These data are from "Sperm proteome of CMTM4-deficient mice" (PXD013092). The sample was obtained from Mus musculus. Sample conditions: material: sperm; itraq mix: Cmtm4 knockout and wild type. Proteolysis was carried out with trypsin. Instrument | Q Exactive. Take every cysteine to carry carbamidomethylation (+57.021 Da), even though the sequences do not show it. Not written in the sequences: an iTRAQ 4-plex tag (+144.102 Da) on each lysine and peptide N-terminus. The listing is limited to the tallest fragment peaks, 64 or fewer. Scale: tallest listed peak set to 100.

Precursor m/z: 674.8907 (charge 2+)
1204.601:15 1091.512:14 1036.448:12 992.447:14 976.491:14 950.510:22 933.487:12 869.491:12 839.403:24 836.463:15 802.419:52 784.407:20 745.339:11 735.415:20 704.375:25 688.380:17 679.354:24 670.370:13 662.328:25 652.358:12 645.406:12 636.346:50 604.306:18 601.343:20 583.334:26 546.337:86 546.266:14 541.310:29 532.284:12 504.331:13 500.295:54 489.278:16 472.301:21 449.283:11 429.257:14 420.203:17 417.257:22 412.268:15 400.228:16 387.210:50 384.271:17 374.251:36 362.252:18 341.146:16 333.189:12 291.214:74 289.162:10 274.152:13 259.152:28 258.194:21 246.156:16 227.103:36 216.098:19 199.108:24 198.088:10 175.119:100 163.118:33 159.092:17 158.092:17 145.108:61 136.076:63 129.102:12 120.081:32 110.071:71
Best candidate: GPLEYVPSAK, very high
Modifications: only the fixed ones; Calculated mass: 1347.7642 Da; Intensity explained: 25%; Residues whose order the peaks leave open: G1-L3
Peaks accounted for:
136.076 → imm Y
145.108 → tag ion
291.214 → y1
362.252 → y2
384.271 → a3
412.268 → b3
449.283 → y3
541.310 → b4
546.337 → y4
645.406 → y5
704.375 → b5